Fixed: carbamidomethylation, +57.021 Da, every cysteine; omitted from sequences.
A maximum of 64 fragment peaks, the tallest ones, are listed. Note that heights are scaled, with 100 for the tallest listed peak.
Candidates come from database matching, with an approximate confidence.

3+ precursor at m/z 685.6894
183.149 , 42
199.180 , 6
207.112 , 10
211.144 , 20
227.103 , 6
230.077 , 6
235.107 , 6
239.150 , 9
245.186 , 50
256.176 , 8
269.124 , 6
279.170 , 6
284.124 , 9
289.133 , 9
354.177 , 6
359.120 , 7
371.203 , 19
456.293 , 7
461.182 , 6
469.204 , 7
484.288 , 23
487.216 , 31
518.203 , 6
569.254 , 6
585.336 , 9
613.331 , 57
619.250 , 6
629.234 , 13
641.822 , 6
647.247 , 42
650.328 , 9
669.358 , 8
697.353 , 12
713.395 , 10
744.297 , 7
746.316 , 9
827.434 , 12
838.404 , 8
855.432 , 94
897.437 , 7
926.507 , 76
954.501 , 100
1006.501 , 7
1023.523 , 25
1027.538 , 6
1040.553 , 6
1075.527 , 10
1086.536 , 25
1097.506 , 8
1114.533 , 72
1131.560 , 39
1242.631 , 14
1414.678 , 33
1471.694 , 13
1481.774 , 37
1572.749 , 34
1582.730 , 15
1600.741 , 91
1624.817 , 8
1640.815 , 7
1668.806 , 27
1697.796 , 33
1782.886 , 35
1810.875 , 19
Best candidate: VRDIEQNVCKGDGEPIIL
Reliability: almost certain, 99%
Not ruled out: none in contention
Mods: only the fixed ones
Calculated monoisotopic mass: 2054.0466 Da
Backbone bonds with an ion: 14 of 17
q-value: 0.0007
Protein: Malate dehydrogenase (CELE_VF13D12L.3, G5EDW8)
Taxon: Caenorhabditis elegans
Labelled peaks: y2 at 245.19, b2 at 256.18, b3 at 371.20, b4 at 484.29, b5 at 613.33, b7 at 855.43, b8 at 954.50, b9 at 1114.53, b10 at 1242.63, b11(2+) at 650.33, b12 at 1414.68, b13 at 1471.69, b14 at 1600.74, b15 at 1697.80, b16 at 1810.88, b2-NH3 at 239.15, b3-NH3 at 354.18, b7-NH3 at 838.40, b9-NH3 at 1097.51, b14-H2O at 1582.73, b16-NH3(2+) at 897.44, a4 at 456.29, a5 at 585.34, a7 at 827.43, a8 at 926.51, a9 at 1086.54, a14 at 1572.75, a16 at 1782.89, int PI-CO at 183.15, int PI at 211.14, int EP at 227.10, int GDG at 230.08, int GEP at 284.12, int CK at 289.13, int GDGE at 359.12, int CKGD at 461.18

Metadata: Sample species: Caenorhabditis elegans. Conditions of this sample: strain: syp-4::ha(ie29); gfp::cosa-1(meIs8); genotype: HA-tagged SYP-4, GFP-tagged COSA-1; material: meiotic nuclei from germline; time: young adult (48 hours after L1); medium: peptone-enriched nematode growth medium with E. coli OP50; treatment: bait: anti-HA antibody (SYP-4::HA); extract: anti-HA immunoprecipitation, in-gel digestion. Cleavage enzyme: chymotrypsin.